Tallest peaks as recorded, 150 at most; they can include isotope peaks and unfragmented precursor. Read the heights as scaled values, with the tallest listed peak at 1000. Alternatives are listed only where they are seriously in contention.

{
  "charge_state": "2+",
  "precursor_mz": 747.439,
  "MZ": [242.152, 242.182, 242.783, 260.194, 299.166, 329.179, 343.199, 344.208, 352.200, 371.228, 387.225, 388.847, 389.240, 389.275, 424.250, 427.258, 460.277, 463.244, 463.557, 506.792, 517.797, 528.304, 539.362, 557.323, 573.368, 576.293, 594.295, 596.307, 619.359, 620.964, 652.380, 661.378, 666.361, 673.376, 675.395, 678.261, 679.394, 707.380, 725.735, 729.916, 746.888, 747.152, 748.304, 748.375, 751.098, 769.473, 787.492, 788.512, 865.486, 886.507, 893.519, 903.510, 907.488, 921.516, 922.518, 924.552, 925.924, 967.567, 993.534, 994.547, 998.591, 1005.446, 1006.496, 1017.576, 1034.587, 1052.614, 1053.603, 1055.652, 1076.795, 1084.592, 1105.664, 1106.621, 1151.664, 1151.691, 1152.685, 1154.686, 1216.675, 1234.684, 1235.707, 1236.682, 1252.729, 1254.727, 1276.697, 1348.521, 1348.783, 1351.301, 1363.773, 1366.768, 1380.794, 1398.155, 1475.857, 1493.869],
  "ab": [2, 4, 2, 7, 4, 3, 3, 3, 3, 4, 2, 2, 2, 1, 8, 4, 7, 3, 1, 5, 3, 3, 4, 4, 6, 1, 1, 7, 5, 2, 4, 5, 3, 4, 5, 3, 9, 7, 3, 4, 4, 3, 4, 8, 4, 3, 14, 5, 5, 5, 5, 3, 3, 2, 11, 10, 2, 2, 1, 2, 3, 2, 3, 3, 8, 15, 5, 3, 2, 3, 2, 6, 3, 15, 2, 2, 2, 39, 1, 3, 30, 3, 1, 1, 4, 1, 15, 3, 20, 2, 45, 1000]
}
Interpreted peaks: 260.194 y2, 389.240 y3, 460.277 y4, 573.368 y5, 787.492 y6, 924.552 y7, 1052.614 y8, 1151.691 y9, 1252.729 y10, 1380.794 y11, 242.152 b2, 343.199 b3, 707.380 b6, 921.516 b7, 1034.587 b8, 517.797 b8^2, 1234.684 b10, 371.228 y3-18, 769.473 y6-18, 1235.707 y10-17, 1363.773 y11-17, 424.250 b4-18, 903.510 b7-18, 1017.576 b8-17, 1216.675 b10-18, 679.394 a6, 893.519 a7, 1493.869 prec, 1152.685 y9 isotope
Proposed peptide: IQTVQHK[hydroxyisobutyryl]LAELK - 40%
Measured neutral mass: 1492.863 Da

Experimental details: The sample was taken from Mus musculus. Conditions of this sample: material: kidney. Digestion enzyme: trypsin. The spectra were recorded on timsTOF Pro. Note that fragments of known charge are reported as if singly charged.